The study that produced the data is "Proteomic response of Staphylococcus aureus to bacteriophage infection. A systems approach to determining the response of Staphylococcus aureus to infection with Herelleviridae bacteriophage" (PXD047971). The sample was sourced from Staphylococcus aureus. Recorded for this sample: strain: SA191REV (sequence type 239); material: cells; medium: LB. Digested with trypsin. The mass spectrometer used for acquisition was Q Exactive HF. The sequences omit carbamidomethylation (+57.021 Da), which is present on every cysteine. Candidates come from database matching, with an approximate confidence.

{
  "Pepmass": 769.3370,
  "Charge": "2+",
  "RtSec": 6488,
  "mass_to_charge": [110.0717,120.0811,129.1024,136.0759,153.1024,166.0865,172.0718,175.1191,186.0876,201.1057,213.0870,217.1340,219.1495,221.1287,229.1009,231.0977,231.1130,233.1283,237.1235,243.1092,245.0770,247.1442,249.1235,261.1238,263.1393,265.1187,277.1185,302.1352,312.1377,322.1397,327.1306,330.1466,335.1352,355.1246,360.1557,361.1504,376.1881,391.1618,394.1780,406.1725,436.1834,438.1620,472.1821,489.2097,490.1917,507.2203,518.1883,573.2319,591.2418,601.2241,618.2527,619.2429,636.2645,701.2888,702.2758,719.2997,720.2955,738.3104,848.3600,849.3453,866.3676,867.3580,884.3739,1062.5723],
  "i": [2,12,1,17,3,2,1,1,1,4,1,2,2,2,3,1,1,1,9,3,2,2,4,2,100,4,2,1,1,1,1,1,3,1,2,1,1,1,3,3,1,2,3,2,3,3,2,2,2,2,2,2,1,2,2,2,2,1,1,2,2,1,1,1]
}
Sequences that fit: {"TYGNAETFYPMPF": "99%"}
Mods: none
Formula: C73H96N14O21S
Calculated mass: 1536.6595 Da
Error: -0.0 ppm
Cleavages seen: 9 of 12
Measured neutral mass: 1536.659 Da
Termini: one end was not made by the enzyme
Order taken from the database: T1-Y2, T7-F8, Y9-P10
Ion assignments:
| m/z | ion |
|---|---|
| 120.0811 | F immonium |
| 136.0759 | Y immonium |
| 166.0865 | y1 |
| 172.0718 | internal-GN |
| 186.0876 | internal-NA |
| 201.1057 | internal-PM-CO |
| 213.0870 | internal-ET-H2O |
| 221.1287 | internal-TF-CO |
| 229.1009 | internal-PM |
| 231.0977 | internal-ET |
| 231.1130 | internal-TF-H2O |
| 233.1283 | internal-YP-CO |
| 237.1235 | a2 |
| 243.1092 | internal-GNA |
| 249.1235 | internal-TF |
| 261.1238 | internal-YP |
| 263.1393 | y2 |
| 265.1187 | b2 |
| 302.1352 | internal-AET |
| 322.1397 | b3 |
| 335.1352 | internal-YGN |
| 394.1780 | y3 |
| 406.1725 | internal-YGNA |
| 436.1834 | b4 |
| 489.2097 | b5-H2O |
| 490.1917 | b5-NH3 |
| 507.2203 | b5 |
| 618.2527 | b6-H2O |
| 619.2429 | b6-NH3 |
| 636.2645 | b6 |
| 719.2997 | b7-H2O |
| 866.3676 | b8-H2O |
| 867.3580 | b8-NH3 |
| 884.3739 | b8 |